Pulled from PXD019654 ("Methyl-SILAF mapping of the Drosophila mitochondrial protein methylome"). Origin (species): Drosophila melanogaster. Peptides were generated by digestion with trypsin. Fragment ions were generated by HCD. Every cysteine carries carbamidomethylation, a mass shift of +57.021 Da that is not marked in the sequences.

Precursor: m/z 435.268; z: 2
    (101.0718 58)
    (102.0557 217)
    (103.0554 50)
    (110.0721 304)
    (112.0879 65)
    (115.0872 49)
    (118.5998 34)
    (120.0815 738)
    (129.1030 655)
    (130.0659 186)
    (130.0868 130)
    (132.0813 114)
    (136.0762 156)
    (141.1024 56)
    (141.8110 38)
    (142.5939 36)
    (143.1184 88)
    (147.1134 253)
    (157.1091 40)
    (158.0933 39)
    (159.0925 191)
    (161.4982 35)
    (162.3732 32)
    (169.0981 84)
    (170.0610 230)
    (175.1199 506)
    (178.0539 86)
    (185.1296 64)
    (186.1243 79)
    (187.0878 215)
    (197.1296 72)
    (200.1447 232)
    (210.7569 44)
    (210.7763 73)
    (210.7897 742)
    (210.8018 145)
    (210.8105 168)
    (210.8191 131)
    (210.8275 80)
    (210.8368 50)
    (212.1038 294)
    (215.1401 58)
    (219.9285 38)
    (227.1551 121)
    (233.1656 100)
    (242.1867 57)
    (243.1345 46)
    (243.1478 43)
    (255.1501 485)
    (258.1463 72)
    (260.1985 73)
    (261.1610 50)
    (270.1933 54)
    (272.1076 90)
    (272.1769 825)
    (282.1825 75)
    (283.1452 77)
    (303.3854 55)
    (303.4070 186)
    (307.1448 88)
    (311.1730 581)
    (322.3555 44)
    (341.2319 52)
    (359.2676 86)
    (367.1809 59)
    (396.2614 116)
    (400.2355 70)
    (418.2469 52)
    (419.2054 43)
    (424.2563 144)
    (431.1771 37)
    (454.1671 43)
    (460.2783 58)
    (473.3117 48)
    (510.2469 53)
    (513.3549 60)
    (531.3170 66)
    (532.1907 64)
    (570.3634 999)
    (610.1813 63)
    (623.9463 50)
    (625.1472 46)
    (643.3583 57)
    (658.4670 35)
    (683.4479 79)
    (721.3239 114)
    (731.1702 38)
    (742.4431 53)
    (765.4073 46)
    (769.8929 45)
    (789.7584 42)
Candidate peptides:
* WIPNVLK [almost certain, 99%]
Elemental formula: C43H68N10O9; Calculated monoisotopic mass: 868.5171 Da; Explained intensity: 32%; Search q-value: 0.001; Precursor neutral mass: 868.521 Da
Annotation: 147.11: y1, 260.20: y2, 359.27: y3, 473.31: y4, 570.36: y5, 683.45: y6, 129.10: y1-H2O, 130.09: y1-NH3, 242.19: y2-H2O, 272.18: a2, 311.17: int. PNV, 424.26: int. IPNV, 159.09: imm. W